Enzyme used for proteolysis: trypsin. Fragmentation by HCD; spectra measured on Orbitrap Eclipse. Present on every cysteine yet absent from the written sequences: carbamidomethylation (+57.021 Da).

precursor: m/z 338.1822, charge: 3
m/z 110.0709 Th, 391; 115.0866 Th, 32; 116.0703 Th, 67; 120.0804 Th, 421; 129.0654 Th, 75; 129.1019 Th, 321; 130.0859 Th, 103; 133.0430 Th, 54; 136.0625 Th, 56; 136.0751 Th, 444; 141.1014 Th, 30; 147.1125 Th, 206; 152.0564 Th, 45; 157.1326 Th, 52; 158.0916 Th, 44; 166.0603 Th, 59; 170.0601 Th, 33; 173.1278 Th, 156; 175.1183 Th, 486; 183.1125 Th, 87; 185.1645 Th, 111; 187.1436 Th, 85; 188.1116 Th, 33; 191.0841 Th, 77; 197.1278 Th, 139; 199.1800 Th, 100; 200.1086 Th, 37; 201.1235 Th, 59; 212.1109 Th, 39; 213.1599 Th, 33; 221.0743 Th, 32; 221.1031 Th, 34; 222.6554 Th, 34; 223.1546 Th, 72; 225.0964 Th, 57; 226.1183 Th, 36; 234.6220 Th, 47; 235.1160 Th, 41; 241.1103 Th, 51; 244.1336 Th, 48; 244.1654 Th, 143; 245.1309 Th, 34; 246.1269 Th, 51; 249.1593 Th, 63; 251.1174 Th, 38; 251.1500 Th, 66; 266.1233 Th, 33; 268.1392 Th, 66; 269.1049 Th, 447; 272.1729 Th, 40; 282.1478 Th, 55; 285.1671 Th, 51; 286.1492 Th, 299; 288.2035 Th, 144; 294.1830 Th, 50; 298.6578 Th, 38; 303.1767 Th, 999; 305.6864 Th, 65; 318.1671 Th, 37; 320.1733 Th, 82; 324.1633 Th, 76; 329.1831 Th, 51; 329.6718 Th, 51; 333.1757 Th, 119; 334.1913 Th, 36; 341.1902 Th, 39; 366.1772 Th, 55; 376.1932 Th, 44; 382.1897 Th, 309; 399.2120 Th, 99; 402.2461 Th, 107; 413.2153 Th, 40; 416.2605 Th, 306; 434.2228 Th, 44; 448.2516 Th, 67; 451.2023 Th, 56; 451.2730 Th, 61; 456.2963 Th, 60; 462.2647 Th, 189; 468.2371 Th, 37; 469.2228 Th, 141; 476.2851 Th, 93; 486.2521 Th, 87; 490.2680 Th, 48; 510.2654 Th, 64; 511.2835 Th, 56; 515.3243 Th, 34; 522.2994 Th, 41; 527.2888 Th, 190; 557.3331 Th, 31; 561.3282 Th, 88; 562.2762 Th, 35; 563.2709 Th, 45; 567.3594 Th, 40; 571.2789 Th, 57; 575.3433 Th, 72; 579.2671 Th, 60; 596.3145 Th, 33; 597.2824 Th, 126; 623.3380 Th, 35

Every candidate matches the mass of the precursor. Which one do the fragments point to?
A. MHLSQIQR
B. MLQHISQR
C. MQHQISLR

Choose A, MHLSQIQR.

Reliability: almost certain, 99%
Peaks accounted for: 110.0709 (immonium H), 158.0916 (y1-NH3+), 175.1183 (y1+), 235.1160 (b4++), 241.1103 (a2+), 269.1049 (b2+), 285.1671 (y2-H2O+), 286.1492 (y2-NH3+), 303.1767 (y2+), 329.1831 (internal-LSQ), 382.1897 (b3+), 416.2605 (y3+), 469.2228 (b4+), 527.2888 (y4-NH3+), 579.2671 (b5-H2O+), 597.2824 (b5+)